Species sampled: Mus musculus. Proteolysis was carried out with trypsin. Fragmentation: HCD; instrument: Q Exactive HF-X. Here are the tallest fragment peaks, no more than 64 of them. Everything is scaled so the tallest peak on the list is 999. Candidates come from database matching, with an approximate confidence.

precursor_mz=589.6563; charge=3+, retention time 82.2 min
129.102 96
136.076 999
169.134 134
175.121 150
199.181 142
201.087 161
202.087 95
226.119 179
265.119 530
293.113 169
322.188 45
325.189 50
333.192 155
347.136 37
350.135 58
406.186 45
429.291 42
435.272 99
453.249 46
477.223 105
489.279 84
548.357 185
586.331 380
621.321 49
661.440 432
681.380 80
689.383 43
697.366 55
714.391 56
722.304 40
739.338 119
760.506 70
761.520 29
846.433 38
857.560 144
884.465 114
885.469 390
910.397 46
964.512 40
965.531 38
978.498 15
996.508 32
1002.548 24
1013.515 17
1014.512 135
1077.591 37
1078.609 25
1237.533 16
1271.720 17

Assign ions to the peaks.
y1 (175.121), y2 (322.188), y3 (435.272), y4 (548.357), y5 (661.440), y6 (760.506), y7 (857.560), y7++ (429.291), y11 (1271.720), b7 (739.338), b9 (910.397), b7-NH3 (722.304), PQV internal (325.189), PQVQ internal (453.249)

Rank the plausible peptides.
GNPQVQDGNPVILLFR 99%

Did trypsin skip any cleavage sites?
Zero missed sites.

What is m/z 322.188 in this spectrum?
m/z 322.188 is assigned as y2, that is, the last 2 residues (FR), charge 1+.